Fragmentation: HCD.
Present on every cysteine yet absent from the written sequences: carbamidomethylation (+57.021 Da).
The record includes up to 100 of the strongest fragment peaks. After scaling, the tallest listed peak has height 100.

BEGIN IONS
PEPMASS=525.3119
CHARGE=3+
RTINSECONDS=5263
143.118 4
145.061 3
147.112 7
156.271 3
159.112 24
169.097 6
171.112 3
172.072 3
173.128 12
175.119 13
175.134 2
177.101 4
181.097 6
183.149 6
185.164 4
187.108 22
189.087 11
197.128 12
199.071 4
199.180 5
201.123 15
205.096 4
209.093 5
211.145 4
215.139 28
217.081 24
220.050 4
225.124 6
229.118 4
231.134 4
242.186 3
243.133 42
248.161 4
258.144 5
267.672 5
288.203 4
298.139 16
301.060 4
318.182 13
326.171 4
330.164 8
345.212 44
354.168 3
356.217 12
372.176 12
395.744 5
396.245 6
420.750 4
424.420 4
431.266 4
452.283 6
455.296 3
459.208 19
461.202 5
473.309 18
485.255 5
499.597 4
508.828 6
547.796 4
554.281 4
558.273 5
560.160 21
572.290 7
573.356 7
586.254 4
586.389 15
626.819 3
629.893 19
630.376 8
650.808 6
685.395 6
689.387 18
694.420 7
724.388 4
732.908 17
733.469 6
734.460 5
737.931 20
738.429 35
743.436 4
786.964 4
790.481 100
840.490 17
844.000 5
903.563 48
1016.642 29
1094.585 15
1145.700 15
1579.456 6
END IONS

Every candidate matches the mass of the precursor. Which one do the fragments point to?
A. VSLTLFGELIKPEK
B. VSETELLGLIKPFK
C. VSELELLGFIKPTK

C fits best.

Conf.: near certain
Fragment annotation: 147.112 [y1+], 248.161 [y2+], 345.212 [y3+], 473.309 [y4+], 586.389 [y5+], 733.469 [y6+], 790.481 [y7+], 395.744 [y7++], 903.563 [y8+], 452.283 [y8++], 1016.642 [y9+], 508.828 [y9++], 1145.700 [y10+], 573.356 [y10++], 629.893 [y11++], 694.420 [y12++], 737.931 [y13++], 187.108 [b2+], 558.273 [b5+], 231.134 [y2-NH3+], 455.296 [y4-H2O+], 685.395 [y12-H2O++], 169.097 [b2-H2O+], 298.139 [b3-H2O+], 159.112 [a2+], 143.118 [int. LG-CO], 171.112 [int. LG], 177.101 [int. GF-CO], 189.087 [int. SE-CO], 199.071 [int. SE-H2O], 205.096 [int. GF], 215.139 [int. EL-CO], 217.081 [int. SE], 225.124 [int. EL-H2O], 242.186 [int. IK], 243.133 [int. EL], 318.182 [int. LGF], 330.164 [int. SEL], 354.168 [int. ELE-H2O], 356.217 [int. LEL], 372.176 [int. ELE], 431.266 [int. LLGF], 459.208 [int. SELE], 738.429 [y13++ M+1]